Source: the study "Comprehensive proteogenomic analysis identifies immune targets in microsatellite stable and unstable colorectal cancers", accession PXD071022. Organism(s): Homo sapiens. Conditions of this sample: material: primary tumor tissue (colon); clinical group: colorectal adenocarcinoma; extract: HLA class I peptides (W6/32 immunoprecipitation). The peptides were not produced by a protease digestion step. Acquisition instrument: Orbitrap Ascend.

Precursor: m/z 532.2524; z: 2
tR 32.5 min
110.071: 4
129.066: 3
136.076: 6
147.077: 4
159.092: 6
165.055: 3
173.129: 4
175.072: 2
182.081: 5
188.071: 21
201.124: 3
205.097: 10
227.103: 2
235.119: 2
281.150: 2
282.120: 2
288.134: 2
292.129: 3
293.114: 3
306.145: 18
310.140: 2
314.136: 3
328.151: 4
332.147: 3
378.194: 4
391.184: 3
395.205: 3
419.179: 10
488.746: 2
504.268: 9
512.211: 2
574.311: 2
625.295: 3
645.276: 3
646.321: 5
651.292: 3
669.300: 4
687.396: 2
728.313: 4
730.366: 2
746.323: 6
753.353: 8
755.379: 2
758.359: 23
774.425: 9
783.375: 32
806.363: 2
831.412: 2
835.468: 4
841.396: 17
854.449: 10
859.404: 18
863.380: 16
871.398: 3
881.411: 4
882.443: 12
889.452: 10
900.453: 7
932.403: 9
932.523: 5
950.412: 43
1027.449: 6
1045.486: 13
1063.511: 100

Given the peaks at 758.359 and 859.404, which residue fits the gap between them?
Between the peaks lies a gap of 101.045, matching threonine (T), for which the residue mass is 101.048.

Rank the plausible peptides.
{"ISGHHPETW": "almost certain"}

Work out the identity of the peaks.
205.097 is y(1)+; 306.145 is y(2)+; 669.300 is y(5)+; 806.363 is y(6)+; 863.380 is y(7)+; 950.412 is y(8)+; 201.124 is b(2)+; 395.205 is b(4)+; 758.359 is b(7)+; 859.404 is b(8)+; 288.134 is y(2)-H2O+; 651.292 is y(5)-H2O+; 932.403 is y(8)-H2O+; 841.396 is b(8)-H2O+; 173.129 is a(2)+; 730.366 is a(7)+; 831.412 is a(8)+; 282.120 is int. SGH; 310.140 is int. PET-H2O; 328.151 is int. PET; 332.147 is int. GHH; 419.179 is int. SGHH; 110.071 is H immonium; 159.092 is W immonium
Probable second peptide in the scan: SSDSLRHVY (2+, m/z 532.26): 175.072 is b(2)+; 182.081 is y(1)+; 281.150 is y(2)+; 574.311 is y(4)+; 646.321 is b(6)+; 687.396 is y(5)+; 774.425 is y(6)+; 783.375 is b(7)+; 882.443 is b(8)+; 889.452 is y(7)+